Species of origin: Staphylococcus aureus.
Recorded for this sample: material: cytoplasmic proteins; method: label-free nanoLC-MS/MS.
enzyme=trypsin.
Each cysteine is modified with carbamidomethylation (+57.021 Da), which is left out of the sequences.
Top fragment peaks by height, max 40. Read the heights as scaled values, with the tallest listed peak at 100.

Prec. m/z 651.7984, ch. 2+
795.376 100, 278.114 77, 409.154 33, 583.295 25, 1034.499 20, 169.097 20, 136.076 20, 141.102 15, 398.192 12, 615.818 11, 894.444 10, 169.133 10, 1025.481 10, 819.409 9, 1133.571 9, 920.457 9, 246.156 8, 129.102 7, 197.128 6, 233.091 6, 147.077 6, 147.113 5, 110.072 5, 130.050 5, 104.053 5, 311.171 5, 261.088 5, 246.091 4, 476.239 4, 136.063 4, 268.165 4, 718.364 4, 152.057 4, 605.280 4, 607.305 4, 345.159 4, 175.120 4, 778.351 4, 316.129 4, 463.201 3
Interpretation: YNMVPDHAEAR
Match confidence: very high, 99%
Not ruled out: n/a
Formula: C55H83N17O18S; Calculated mass: 1301.5823 Da; Mass error: -0.0 ppm; Explained intensity: 69%; Cleavages seen: 7 of 10; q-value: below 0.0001; Protein's organism: Staphylococcus aureus
Explained peaks:
795.376 100 <y7>, 278.114 77 <b2>, 409.154 33 <b3>, 583.295 25 <y5>, 1034.499 20 <?>, 169.097 20 <?>, 136.076 20 <Imm-Y>, 141.102 15 <?>, 398.192 12 <y7++>, 615.818 11 <?>, 894.444 10 <y8>, 169.133 10 <int(VP-CO)>, 1025.481 10 <y9>, 819.409 9 <?>, 1133.571 9 <?>, 920.457 9 <?>, 246.156 8 <y2>, 129.102 7 <?>, 197.128 6 <int(VP)>, 233.091 6 <?>, 147.077 6 <?>, 147.113 5 <?>, 110.072 5 <Imm-H>, 130.050 5 <?>, 104.053 5 <Imm-M>, 311.171 5 <?>, 261.088 5 <b2-NH3>, 246.091 4 <int(NM)>, 476.239 4 <?>, 136.063 4 <?>, 268.165 4 <?>, 718.364 4 <?>, 152.057 4 <?>, 605.280 4 <b5>, 607.305 4 <?>, 345.159 4 <int(NMV)>, 175.120 4 <y1>, 778.351 4 <y7-NH3>, 316.129 4 <?>, 463.201 3 <?>